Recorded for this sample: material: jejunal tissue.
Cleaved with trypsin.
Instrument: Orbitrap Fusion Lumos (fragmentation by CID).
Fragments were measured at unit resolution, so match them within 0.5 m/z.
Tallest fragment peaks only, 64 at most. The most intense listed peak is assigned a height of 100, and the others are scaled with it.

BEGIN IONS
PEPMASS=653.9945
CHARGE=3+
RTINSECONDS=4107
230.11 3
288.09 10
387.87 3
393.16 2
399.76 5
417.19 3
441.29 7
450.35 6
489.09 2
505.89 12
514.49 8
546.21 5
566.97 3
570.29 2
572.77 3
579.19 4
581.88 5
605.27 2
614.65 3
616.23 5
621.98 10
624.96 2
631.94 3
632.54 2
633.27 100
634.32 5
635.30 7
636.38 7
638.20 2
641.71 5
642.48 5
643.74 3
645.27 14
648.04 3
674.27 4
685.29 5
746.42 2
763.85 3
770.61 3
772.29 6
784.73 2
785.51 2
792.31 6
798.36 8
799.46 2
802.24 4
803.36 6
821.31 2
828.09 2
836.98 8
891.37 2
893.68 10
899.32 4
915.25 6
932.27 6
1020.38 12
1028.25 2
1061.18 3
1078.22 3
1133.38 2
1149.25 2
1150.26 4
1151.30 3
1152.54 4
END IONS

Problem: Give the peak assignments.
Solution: y2+ at 288.09, y3+ at 417.19, b7++ at 450.35, b8-H2O++ at 505.89, b8++ at 514.49, y4+ at 546.21, b9++ at 579.19, y9++ at 581.88, y10++ at 638.20, b10++ at 643.74, y5+ at 674.27, b5+ at 685.29, b12++ at 772.29, b6+ at 798.36, b6+ M+1 at 799.46, y6+ at 803.36, b13++ at 836.98, b14++ at 893.68, y7+ at 932.27

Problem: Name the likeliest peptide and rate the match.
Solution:
* (tmt)-SAPEALTEEEQEELR: very high

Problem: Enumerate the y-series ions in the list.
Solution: y2, y3, y4, y5, y6, y7, y9 and y10.

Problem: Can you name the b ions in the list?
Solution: b5, b6, b7, b8, b9, b10, b12, b13 and b14.

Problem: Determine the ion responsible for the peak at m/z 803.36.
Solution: For m/z 803.36, the assignment is y6+: the last 6 residues (EQEELR), charge 1+.